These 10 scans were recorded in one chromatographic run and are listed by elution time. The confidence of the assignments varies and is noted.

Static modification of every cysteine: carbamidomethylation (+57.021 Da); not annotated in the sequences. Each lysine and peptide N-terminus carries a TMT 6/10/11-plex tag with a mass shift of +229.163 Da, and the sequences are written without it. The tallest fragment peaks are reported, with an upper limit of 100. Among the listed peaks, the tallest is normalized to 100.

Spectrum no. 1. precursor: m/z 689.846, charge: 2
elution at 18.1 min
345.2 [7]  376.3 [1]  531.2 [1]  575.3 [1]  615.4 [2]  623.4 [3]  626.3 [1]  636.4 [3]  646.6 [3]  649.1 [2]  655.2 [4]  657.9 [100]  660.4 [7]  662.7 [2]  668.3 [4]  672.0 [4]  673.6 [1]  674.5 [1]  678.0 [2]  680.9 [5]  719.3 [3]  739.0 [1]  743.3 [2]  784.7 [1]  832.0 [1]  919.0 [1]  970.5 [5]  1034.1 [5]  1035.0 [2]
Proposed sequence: M(+15.99)VQDEADGIR (90%)
Fragment ions: 345.2 (y3); 660.4 (y6); 680.9 (precursor-H2O^2); 719.3 (b4)

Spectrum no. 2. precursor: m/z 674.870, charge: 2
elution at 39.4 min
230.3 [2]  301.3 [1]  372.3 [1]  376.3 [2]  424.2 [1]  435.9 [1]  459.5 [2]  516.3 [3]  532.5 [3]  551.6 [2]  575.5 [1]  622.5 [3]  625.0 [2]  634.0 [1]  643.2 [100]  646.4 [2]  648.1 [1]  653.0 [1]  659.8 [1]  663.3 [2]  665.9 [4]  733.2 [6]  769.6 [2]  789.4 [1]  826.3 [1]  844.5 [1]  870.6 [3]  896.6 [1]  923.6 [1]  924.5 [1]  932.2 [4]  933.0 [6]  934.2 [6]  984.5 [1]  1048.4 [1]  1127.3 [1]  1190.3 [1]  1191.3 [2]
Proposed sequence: AASYFGM(+15.99)K (90%)
Fragment ions: 665.9 (precursor-H2O^2); 622.5 (b4)

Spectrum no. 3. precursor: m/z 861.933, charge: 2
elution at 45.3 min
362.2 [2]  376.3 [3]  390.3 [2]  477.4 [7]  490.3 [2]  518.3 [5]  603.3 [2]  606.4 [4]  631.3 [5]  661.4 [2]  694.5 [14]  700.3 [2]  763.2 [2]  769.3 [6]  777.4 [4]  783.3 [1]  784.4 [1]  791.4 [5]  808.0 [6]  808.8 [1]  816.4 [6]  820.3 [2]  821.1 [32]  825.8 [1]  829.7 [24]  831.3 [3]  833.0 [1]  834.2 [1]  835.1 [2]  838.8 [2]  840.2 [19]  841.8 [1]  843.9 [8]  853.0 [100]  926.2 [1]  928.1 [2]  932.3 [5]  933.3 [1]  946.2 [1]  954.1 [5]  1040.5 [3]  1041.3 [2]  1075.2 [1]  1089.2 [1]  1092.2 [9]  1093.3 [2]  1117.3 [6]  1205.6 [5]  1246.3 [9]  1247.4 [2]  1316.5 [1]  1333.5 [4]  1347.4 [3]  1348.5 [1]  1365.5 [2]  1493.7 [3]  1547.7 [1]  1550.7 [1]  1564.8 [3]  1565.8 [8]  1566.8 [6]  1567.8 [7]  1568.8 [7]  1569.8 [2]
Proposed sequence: CQLCYYETK (99%)
Fragment ions: 853.0 (precursor-H2O^2); 1246.3 (b7); 1092.2 (y6); 477.4 (y2); 769.3 (y4); 1117.3 (b6); 791.4 (b4); 518.3 (b2); 1205.6 (y7); 932.3 (y5); 631.3 (b3); 606.4 (y3); 1333.5 (y8); 376.3 (y1); 1347.4 (b8); 390.3 (b1); 1247.4 (b7 M+1); 1093.3 (y6 M+1); 1348.5 (b8 M+1); 933.3 (y5 M+1)

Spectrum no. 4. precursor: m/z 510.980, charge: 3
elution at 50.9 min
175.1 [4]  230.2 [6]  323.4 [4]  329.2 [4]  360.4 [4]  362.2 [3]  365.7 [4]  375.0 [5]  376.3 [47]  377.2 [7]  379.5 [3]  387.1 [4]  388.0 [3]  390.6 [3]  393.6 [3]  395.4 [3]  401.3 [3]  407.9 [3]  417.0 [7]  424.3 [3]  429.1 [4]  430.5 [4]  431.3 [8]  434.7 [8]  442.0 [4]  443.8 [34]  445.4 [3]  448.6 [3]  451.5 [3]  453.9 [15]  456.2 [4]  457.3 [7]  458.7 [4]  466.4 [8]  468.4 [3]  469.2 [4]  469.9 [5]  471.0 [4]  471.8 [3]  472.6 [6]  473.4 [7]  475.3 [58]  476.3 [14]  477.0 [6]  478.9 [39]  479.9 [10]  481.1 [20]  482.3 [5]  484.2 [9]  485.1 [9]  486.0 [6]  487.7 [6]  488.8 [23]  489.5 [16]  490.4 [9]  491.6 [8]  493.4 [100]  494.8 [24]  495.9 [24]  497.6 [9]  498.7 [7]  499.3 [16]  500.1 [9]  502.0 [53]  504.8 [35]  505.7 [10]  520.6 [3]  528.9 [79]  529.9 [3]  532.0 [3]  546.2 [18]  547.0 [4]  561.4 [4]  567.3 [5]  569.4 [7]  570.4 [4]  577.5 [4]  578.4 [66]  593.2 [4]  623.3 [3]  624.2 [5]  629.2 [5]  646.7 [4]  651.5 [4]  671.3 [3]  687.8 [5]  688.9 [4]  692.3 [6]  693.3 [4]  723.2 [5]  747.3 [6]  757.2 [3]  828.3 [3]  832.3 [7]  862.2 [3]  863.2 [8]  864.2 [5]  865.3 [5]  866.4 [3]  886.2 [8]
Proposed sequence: AINTQEVAVK (99%)
Fragment ions: 493.4 (b7^2); 528.9 (b8^2); 578.4 (b9^2); 475.3 (y2); 502.0 (y7^2); 376.3 (y1); 504.8 (precursor-H2O^3); 443.8 (b6^2); 546.2 (y3); 476.3 (y2 M+1); 484.2 (b7-H2O^2); 377.2 (y1 M+1)

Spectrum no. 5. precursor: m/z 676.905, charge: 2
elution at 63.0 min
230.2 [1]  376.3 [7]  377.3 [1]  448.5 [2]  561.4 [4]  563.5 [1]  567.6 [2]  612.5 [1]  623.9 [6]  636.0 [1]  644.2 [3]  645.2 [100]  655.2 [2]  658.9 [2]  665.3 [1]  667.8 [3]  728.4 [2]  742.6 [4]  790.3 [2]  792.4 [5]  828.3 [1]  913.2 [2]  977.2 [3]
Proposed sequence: AFLPAM(+15.99)TK (90%)
Fragment ions: 376.3 (y1); 792.4 (y5); 561.4 (b3); 667.8 (precursor-H2O^2); 448.5 (b2); 377.3 (y1 M+1)

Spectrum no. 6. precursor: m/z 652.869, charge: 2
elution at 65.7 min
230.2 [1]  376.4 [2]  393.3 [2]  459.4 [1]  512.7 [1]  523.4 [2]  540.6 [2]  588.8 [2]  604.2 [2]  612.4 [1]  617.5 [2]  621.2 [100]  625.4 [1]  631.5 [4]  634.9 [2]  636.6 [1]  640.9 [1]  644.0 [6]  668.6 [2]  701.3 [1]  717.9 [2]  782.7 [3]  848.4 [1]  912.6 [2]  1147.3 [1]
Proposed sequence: QMDPLDK (70%)
Fragment ions: 644.0 (precursor-H2O^2); 376.4 (y1)

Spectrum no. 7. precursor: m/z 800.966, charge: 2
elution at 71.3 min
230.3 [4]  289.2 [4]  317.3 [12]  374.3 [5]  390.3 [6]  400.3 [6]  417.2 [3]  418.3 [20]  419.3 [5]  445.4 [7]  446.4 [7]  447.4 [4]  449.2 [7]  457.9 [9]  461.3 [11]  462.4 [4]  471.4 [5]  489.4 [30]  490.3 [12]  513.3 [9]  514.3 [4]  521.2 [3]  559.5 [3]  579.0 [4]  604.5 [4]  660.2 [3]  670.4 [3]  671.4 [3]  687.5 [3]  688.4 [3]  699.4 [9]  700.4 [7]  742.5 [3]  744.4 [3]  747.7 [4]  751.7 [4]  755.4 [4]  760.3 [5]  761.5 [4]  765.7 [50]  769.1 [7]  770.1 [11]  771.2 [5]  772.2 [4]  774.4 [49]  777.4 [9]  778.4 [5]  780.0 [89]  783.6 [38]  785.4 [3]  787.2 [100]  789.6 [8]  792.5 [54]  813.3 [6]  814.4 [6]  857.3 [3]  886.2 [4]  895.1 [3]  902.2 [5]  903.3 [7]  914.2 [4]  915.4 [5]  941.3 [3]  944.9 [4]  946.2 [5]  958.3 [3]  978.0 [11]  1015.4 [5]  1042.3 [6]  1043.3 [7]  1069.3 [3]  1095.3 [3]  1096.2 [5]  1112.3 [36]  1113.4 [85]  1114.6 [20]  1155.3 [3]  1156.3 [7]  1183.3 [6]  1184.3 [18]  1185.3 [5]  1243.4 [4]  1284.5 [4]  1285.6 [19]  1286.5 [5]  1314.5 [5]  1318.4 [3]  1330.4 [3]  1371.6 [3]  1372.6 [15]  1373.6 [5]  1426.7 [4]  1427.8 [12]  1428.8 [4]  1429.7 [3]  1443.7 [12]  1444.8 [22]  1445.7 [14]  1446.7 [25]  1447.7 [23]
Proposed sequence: STAPLNTQISALR (99%)
Fragment ions: 1112.3 (y10); 489.4 (b3); 418.3 (b2); 490.3 (b3 M+1); 317.3 (b1); 461.3 (a3); 699.4 (b5); 390.3 (a2); 400.3 (b2-H2O); 419.3 (b2 M+1); 471.4 (b3-H2O); 289.2 (a1); 1426.7 (b12); 671.4 (a5); 559.5 (y5); 687.5 (y6); 670.4 (y6-NH3)

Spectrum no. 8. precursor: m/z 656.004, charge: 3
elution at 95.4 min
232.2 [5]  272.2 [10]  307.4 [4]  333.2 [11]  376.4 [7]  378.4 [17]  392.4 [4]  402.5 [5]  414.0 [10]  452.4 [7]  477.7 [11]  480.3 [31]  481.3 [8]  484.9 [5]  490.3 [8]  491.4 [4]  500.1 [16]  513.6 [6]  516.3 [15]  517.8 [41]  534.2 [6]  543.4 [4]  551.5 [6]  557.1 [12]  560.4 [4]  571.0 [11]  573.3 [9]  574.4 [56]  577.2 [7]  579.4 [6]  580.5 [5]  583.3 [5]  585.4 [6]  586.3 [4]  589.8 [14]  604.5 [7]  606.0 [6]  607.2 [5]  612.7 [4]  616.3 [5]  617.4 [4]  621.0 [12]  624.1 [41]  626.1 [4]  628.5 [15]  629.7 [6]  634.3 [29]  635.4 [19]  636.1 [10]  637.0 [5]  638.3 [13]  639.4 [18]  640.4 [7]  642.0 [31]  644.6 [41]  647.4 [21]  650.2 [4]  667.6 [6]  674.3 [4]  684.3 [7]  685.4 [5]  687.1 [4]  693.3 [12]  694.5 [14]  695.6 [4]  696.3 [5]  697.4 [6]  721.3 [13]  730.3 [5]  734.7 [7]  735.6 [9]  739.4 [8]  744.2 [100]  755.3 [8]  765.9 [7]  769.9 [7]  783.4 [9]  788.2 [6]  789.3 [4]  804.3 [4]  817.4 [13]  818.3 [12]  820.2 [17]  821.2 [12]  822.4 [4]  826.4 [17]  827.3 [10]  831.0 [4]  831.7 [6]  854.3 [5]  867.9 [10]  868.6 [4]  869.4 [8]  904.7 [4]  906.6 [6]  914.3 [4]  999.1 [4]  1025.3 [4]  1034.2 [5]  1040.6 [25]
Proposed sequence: ASGAPAAADGFQNVFTGR (90%)
Fragment ions: 744.2 (b14^2); 642.0 (y12^2); 480.3 (y4); 826.4 (b8); 500.1 (b10^2); 516.3 (b4); 628.5 (b12-H2O^2); 694.5 (b13^2); 817.4 (b15^2); 693.3 (y6); 571.0 (y10^2); 333.2 (y3); 867.9 (b16^2); 827.3 (b8 M+1); 573.3 (b11^2); 755.3 (b7); 481.3 (y4 M+1); 684.3 (b6); 579.4 (y5); 232.2 (y2)

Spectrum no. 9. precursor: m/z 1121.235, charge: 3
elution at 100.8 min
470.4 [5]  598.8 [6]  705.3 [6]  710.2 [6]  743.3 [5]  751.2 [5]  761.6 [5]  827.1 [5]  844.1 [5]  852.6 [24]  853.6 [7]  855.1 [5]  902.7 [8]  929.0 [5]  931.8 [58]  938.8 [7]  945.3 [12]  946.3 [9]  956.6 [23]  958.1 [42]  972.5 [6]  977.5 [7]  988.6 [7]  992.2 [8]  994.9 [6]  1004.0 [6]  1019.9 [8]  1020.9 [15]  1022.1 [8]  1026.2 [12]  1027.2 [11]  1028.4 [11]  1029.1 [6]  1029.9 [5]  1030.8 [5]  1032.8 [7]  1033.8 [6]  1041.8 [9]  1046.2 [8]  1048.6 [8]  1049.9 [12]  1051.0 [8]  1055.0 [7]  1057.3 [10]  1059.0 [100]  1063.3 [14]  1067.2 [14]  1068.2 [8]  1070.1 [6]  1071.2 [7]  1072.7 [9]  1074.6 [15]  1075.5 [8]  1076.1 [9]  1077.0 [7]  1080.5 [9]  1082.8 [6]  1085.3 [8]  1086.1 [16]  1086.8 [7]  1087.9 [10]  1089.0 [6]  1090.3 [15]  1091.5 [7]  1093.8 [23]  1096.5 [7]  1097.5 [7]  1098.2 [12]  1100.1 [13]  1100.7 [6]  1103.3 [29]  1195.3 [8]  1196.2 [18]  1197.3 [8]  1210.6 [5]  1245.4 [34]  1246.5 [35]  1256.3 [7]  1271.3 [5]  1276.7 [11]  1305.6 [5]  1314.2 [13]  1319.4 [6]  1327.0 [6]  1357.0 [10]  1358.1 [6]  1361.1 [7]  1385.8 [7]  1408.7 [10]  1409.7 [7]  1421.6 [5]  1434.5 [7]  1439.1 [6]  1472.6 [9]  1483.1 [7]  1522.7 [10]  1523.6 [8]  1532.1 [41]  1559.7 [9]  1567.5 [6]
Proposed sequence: APPPPPVSSGEPPTLGENPDGLSQEQLEHR (90%)
Fragment ions: 1059.0 (y19^2); 1245.4 (b11); 956.6 (y27^3); 1196.2 (y10); 1026.2 (y8); 1049.9 (y19-H2O^2); 1197.3 (y10 M+1); 972.5 (b8); 1421.6 (b13-H2O)

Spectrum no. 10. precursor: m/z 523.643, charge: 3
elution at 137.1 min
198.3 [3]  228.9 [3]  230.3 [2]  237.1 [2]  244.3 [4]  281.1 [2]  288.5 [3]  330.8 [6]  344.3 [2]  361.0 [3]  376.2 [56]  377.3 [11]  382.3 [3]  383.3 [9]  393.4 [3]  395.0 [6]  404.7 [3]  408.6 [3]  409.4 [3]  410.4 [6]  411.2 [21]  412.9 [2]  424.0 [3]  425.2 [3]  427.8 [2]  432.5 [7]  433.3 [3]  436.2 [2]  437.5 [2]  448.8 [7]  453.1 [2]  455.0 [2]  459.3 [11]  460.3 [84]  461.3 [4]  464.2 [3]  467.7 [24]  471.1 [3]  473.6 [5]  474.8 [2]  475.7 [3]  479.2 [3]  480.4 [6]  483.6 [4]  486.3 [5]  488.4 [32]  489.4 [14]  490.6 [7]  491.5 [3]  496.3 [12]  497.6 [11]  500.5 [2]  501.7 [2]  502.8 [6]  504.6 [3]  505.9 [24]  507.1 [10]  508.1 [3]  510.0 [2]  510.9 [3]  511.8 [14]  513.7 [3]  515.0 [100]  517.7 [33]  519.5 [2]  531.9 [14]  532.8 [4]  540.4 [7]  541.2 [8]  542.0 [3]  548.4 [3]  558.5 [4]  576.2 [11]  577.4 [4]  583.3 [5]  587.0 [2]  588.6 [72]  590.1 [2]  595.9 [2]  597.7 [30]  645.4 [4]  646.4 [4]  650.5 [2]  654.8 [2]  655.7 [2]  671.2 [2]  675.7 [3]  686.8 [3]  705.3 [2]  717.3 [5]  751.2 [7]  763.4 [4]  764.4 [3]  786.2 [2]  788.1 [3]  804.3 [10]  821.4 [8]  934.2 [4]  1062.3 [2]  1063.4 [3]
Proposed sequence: CLFLTESLK (99%)
Fragment ions: 460.3 (y6^2); 588.6 (b8-H2O^2); 376.2 (y1); 517.7 (precursor-H2O^3); 488.4 (b6-H2O^2); 597.7 (b8^2); 531.9 (b7-H2O^2); 377.3 (y1 M+1); 497.6 (b6^2); 576.2 (y3); 763.4 (b4); 577.4 (y3 M+1)

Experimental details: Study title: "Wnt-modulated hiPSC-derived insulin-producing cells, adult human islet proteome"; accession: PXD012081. The sample was sourced from Homo sapiens. Sample details: run type: fraction series; material: hiPSC-derived pancreatic endocrine cells and adult pancreatic islets (mixed in TMT pool); extract: basic pH reversed-phase peptide fraction. Cleaved with trypsin. Which instrument and fragmentation? Orbitrap Fusion and CID. Fragment m/z values are accurate only to about 0.5.